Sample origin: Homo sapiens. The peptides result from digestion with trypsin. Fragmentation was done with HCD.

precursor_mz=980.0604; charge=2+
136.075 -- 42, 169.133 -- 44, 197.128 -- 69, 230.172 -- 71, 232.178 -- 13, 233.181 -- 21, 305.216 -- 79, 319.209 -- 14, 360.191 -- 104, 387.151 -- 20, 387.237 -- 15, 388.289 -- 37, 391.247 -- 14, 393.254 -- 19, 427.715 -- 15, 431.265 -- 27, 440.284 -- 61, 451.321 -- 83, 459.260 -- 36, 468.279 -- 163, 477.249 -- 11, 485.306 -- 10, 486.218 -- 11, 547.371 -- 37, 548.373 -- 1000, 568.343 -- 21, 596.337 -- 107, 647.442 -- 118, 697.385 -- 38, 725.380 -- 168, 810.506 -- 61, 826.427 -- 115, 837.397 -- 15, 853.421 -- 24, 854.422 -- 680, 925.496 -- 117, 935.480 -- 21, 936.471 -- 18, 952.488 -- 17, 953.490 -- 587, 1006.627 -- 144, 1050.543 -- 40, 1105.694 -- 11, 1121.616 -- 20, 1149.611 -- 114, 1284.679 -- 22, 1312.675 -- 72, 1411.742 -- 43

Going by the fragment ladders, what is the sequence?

The neutral mass is 1958.106 Da for the 2+ precursor at m/z 980.0604.

y ladder, starting at 19.018 for water plus a proton, read from the C-terminus:
y1 451.321: +432.303 = K(+304.21)
y2 548.373: +97.052 = P
y3 647.442: +99.069 = V
y4 810.506: +163.064 = Y
y6 1006.627: +196.121 = possibly P + V (order not shown)
y7 1105.694: +99.067 = V
MH+ - last y ion: 853.42 = residues left unassigned

b ladder (N-terminus first), start = proton (1.007):
b1 468.279: +467.272 = Y with the terminal +304.21
b2 596.337: +128.058 = Q
b3 725.380: +129.043 = E
b4 854.422: +129.042 = E
b5 953.490: +99.068 = V
b6 1050.543: +97.053 = P
b7 1149.611: +99.068 = V
b8 1312.675: +163.064 = Y
b9 1411.742: +99.067 = V
Subtracting water and the last b ion from MH+: 529.36 = possibly K(+304.21) + P (order not shown)

For the matched peptide, (tmtpro)-YQEEVPVYVPK(tmtpro), the calculated mass is 1958.101 Da.

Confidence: very high, 99%
Labelled peaks:
  548.373 y2+
  854.422 b4+
  953.490 b5+
  725.380 b3+
  468.279 b1+
  1006.627 y6+
  647.442 y3+
  925.496 a5+
  826.427 a4+
  1149.611 b7+
  596.337 b2+
  360.191 int(PVY)
  451.321 y1+
  305.216 whole tag
  1312.675 b8+
  197.128 int(VP)
  810.506 y4+
  440.284 a1+
  169.133 int(VP-CO)
  1411.742 b9+
  136.075 Y immonium
  1050.543 b6+
  697.385 a3+
  459.260 int(VPVY)
  1284.679 a8+
  935.480 b5-H2O+
  568.343 a2+
  387.151 int(QEE)
  1121.616 a7+
  936.471 b5-NH3+
  837.397 b4-NH3+
  486.218 int(QEEV)
  1105.694 y7+